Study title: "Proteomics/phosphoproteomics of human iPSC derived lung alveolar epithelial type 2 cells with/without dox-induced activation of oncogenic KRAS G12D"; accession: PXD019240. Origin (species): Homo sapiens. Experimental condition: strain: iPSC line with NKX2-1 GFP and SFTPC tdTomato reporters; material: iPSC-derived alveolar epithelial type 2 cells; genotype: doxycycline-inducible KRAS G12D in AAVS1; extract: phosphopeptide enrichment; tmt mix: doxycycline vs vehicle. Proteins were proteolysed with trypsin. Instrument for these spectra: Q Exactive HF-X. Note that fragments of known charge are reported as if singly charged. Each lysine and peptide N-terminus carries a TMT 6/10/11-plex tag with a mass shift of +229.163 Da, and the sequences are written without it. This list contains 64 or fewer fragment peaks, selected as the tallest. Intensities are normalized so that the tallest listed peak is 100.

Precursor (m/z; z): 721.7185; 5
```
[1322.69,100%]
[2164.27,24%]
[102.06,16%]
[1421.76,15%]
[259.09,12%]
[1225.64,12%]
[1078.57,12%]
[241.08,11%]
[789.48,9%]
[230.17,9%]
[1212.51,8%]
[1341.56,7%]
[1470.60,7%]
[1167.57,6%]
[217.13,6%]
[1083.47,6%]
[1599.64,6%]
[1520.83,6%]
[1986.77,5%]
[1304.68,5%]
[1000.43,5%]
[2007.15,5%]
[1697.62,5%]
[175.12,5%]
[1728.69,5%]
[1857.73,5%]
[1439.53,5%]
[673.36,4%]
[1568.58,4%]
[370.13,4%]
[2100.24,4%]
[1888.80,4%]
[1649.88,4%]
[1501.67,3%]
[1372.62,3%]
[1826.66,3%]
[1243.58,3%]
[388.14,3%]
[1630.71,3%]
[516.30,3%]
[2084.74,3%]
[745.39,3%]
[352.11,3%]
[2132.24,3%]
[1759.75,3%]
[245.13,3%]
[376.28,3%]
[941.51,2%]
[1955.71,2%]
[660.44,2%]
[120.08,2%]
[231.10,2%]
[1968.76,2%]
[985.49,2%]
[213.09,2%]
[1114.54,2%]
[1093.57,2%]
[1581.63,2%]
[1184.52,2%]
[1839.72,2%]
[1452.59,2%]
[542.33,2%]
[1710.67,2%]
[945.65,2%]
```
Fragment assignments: 175.12 (y1), 660.44 (y3), 789.48 (y4), 1078.57 (y7), 1225.64 (y8), 1322.69 (y9), 1421.76 (y10), 1520.83 (y11), 1649.88 (y12), 1000.43 (b7), 1439.53 (b10), 1568.58 (b11), 1697.62 (b12), 1826.66 (b13), 1955.71 (b14), 2084.74 (b15), 1304.68 (y9-H2O), 542.33 (b3-H3PO4), 1083.47 (b8-H3PO4), 1212.51 (b9-H3PO4), 1341.56 (b10-H3PO4), 1470.60 (b11-H3PO4), 1599.64 (b12-H3PO4), 1728.69 (b13-H3PO4), 1857.73 (b14-H3PO4), 1986.77 (b15-H3PO4), 217.13 (internal PF-CO), 231.10 (internal EE-CO), 241.08 (internal EE-H2O), 245.13 (internal PF), 259.09 (internal EE), 370.13 (internal EEE-H2O), 388.14 (internal EEE), 102.06 (Imm-E), 120.08 (Imm-F), 230.17 (intact tag)
Interpretation: RSS(ph)TSGDT(ph)EEEEEEEVVPFSSDEQKR
Match confidence: 0.30
Other candidates: RS(ph)STSGDT(ph)EEEEEEEVVPFSSDEQKR (confidence 0.25); RSSTS(ph)GDT(ph)EEEEEEEVVPFSSDEQKR (confidence 0.25); RSST(ph)SGDT(ph)EEEEEEEVVPFSSDEQKR (confidence 0.15)
Protein: Zinc finger protein 185 (ZNF185, O15231); Location: 151-176